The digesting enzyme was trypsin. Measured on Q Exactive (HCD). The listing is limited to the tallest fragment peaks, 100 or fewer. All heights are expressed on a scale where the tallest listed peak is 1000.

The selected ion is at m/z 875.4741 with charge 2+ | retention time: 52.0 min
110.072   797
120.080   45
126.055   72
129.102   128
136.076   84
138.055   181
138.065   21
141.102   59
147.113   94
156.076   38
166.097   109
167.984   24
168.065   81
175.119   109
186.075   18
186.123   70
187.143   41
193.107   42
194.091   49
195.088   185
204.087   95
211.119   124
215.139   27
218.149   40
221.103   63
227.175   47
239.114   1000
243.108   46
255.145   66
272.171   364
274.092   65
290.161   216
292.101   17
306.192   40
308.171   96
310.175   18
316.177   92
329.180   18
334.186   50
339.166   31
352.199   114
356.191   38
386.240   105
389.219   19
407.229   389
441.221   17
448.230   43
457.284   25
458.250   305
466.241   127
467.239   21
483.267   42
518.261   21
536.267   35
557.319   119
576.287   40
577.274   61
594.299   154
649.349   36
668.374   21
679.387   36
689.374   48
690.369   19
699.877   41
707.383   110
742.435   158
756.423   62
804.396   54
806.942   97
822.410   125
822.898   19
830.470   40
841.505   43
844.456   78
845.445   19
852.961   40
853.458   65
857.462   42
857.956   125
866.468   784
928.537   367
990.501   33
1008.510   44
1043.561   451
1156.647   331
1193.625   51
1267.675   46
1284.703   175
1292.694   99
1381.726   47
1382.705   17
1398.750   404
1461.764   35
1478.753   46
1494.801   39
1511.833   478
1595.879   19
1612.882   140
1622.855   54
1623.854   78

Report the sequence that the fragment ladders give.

The neutral mass calculated from the precursor m/z 875.4741 and charge 2+ is 1748.934 Da.

The y series is read from the C-terminus and starts from water plus a proton (19.018):
y1 175.119: +156.101 = R
y2 272.171: +97.052 = P
y3 458.250: +186.079 = W
y4 557.319: +99.069 = V
y5 742.435: +185.116 = K(+57.02)
y6 841.505: +99.070 = V
y7 928.537: +87.032 = S
y8 1043.561: +115.024 = D
y9 1156.647: +113.086 = L/I
y10 1284.703: +128.056 = Q
y11 1398.750: +114.047 = N
y12 1511.833: +113.083 = L/I
y13 1612.882: +101.049 = T
MH+ - last y ion: 137.06 = H

b ladder from the N-terminus, baseline proton = 1.007:
b2 239.114: +238.107 = a gap that could be H + T
b3 352.199: +113.085 = L/I
b4 466.241: +114.042 = N
b5 594.299: +128.058 = Q
b6 707.383: +113.084 = L/I
b7 822.410: +115.027 = D
b9 1008.510: +186.100 = a gap that could be S + V
b10 1193.625: +185.115 = K(+57.02)
b11 1292.694: +99.069 = V
From the last b ion up to MH+ less water: 439.24 = a gap, not read here

The match is the peptide HTLNQIDSVK[Carbamidomethyl]VWPR. Its calculated mass is 1748.932 Da. These steps cannot tell L from I.

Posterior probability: 90%
Assigned peaks:
imm. H 110.07
y(1) 175.12
internal TL-CO 187.14
a(2) 211.12
internal TL 215.14
b(2)-H2O 221.10
b(2) 239.11
internal NQ 243.11
y(2)-NH3 255.15
y(2) 272.17
internal TLN 329.18
b(3)-H2O 334.19
b(3) 352.20
internal LNQ 356.19
y(3)-NH3 441.22
b(4)-H2O 448.23
y(3) 458.25
b(4) 466.24
y(4) 557.32
b(5)-H2O 576.29
b(5)-NH3 577.27
b(5) 594.30
a(6) 679.39
b(6)-H2O 689.37
y(11)++ 699.88
b(6) 707.38
y(5) 742.44
y(12)++ 756.42
b(7)-H2O 804.40
y(13)++ 806.94
b(7) 822.41
y(6) 841.51
prec-H2O++ 866.47
y(7) 928.54
b(9)-H2O 990.50
b(9) 1008.51
y(8) 1043.56
y(9) 1156.65
b(10) 1193.63
y(10)-NH3 1267.68
y(10) 1284.70
b(11) 1292.69
y(11)-NH3 1381.73
y(11) 1398.75
y(12)-NH3 1494.80
y(12) 1511.83
y(13) 1612.88